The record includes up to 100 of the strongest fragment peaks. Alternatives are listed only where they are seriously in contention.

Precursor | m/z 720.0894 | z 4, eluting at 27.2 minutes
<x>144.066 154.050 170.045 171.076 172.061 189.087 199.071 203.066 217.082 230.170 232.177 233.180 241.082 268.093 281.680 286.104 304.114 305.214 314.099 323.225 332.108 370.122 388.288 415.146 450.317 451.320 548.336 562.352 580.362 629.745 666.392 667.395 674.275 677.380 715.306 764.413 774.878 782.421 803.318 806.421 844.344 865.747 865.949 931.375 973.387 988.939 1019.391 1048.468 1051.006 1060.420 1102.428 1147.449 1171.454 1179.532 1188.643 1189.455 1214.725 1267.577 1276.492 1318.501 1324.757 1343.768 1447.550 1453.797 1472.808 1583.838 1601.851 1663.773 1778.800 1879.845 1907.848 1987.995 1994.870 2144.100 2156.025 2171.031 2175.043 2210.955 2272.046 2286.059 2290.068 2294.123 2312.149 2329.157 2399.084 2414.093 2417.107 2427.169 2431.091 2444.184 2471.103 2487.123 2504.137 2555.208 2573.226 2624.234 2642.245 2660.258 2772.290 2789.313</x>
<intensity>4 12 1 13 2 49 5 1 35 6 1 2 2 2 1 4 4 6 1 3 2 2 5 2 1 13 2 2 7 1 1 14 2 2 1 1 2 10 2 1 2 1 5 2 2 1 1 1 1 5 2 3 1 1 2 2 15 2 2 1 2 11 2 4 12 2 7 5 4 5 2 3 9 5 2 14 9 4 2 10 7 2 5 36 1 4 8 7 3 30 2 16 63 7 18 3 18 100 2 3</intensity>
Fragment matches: 451.32 (y1 +K[TMTpro]), 580.36 (y2 +E), 667.40 (y3 +S), 782.42 (y4 +D), 1214.73 (y5 +K[TMTpro]), 1343.77 (y6 +E), 1472.81 (y7 +E), 1601.85 (y8 +E), 865.95 (y9²⁺ +E), 1988.00 (y11 +EQ), 2144.10 (y12 +R), 217.08 (b2 +SE), 304.11 (b3 +S), 1019.39 (b9), 1147.45 (b10 +Q), 1276.49 (b11 +E), 1048.47 (b15²⁺), 2210.96 (b16 +D), 562.35 (y2-H2O), 281.68 (y2-H2O²⁺), 764.41 (y4-H2O), 1583.84 (y8-H2O), 2312.15 (y14-H2O), 2427.17 (y15-H2O), 2772.29 (y18-H2O), 199.07 (b2-H2O), 286.10 (b3-H2O), 415.15 (b4-H2O), 629.75 (b11-H2O²⁺), 189.09 (a2), 314.10 (int(SED-H2O)), 332.11 (int(SED)), 677.38 (int(EK[TMTpro]D)), 806.42 (int(EEK[TMTpro]D)), 305.21 (cleaved tag)
Best hit: SESEDGEREQEEEEK[TMTpro]DSEK[TMTpro]
Confidence in the match: almost certain, 99%
Molecular formula: C103[13C]14H187N27[15N]4O52
Calculated monoisotopic mass: 2876.3292 Da
Precursor error: -0.3 ppm
Explained intensity: 34%
Precursor neutral mass: 2876.328 Da
Order taken from the database: S1-E2, E4-E7

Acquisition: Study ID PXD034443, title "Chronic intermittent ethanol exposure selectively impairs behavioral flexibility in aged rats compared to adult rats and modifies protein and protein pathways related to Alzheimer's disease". The analysed material came from Rattus norvegicus. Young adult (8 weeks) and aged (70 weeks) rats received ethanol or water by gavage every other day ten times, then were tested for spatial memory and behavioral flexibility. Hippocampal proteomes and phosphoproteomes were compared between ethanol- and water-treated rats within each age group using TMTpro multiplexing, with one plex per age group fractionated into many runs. Experimental condition: material: hippocampus; time: young adult (8 weeks old at start); tmt mix: ethanol gavage and water gavage rats; fraction: 10. Digestion protease: trypsin. The spectra were recorded on Q Exactive HF.